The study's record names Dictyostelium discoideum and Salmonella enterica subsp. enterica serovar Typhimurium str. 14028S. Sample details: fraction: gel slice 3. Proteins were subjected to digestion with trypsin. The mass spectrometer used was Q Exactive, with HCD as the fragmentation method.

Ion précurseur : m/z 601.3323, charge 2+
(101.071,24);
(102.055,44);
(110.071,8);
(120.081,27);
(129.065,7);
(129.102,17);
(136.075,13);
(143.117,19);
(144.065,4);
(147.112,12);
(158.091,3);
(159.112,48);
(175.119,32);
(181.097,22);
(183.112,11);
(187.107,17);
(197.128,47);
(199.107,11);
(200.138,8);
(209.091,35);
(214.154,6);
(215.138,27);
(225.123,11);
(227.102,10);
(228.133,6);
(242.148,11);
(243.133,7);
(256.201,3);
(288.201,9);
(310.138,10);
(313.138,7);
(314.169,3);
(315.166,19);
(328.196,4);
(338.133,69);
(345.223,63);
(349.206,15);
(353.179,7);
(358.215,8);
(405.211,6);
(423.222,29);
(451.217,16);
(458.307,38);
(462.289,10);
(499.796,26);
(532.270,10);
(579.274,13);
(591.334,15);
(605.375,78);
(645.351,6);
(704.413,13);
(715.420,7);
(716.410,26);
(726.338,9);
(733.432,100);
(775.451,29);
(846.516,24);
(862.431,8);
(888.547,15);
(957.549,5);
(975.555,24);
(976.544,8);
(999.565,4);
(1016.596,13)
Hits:
1. EPEIQFLGLR | 99%
Precursor error: -0.2 ppm | Backbone bonds with an ion: 8 of 9 | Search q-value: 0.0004 | Neutral mass: 1200.650 Da | Stretches of unproven order: E1-P2
Fragment ions: 175.119 -> y1; 288.201 -> y2; 345.223 -> y3; 458.307 -> y4; 605.375 -> y5; 733.432 -> y6; 846.516 -> y7; 975.555 -> y8; 227.102 -> b2; 158.091 -> y1-NH3; 328.196 -> y3-NH3; 716.410 -> y6-NH3; 957.549 -> y8-H2O; 209.091 -> b2-H2O; 338.133 -> b3-H2O; 451.217 -> b4-H2O; 579.274 -> b5-H2O; 726.338 -> b6-H2O; 102.055 -> a1; 199.107 -> a2; 214.154 -> internal-IQ-CO; 215.138 -> internal-EI-CO; 225.123 -> internal-EI-H2O; 242.148 -> internal-IQ; 243.133 -> internal-EI; 101.071 -> immonium Q; 120.081 -> immonium F
Another precursor seems to contribute: SVQLAIEITTK/2 at m/z 601.85, with 147.112 -> y1; 187.107 -> b2; 315.166 -> b3; 349.206 -> y3; 462.289 -> y4; 591.334 -> y5; 704.413 -> y6; 775.451 -> y7; 1016.596 -> y9